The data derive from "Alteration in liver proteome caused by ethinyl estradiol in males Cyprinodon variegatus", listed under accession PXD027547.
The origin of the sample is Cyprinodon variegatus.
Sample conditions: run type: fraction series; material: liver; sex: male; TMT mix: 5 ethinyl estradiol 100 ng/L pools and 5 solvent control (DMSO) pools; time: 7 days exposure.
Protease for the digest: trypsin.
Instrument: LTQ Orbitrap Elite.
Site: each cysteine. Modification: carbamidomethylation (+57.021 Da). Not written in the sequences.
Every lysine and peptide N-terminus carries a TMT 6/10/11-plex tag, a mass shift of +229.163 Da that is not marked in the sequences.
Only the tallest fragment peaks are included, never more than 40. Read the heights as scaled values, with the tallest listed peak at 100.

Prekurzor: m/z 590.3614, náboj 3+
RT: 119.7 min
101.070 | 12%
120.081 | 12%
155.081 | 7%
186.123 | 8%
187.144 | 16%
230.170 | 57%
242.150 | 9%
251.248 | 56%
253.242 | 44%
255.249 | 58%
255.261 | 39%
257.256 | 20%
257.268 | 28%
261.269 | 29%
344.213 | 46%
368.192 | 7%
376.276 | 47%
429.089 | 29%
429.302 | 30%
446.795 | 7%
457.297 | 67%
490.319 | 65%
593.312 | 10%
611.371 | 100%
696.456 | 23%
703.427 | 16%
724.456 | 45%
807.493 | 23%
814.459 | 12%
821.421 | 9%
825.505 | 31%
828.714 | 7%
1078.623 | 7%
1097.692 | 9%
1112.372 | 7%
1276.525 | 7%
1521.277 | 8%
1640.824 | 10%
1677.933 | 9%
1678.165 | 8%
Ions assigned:
101.07  imm. Q
155.08  internal PG
230.17  tag ion
242.15  internal LQ
344.21  b1
376.28  y1
429.30  a2
457.30  b2
490.32  y2
611.37  b4
696.46  a5
703.43  y4
724.46  b5
807.49  b6-H2O
814.46  y5-NH3
825.51  b6
Call: NIPGITLQNVNK
ID confidence: 99%
Alternatives: none found
Calculated monoisotopic mass: 1768.0613 Da
Explained intensity: 57%
Bond coverage: 8 of 11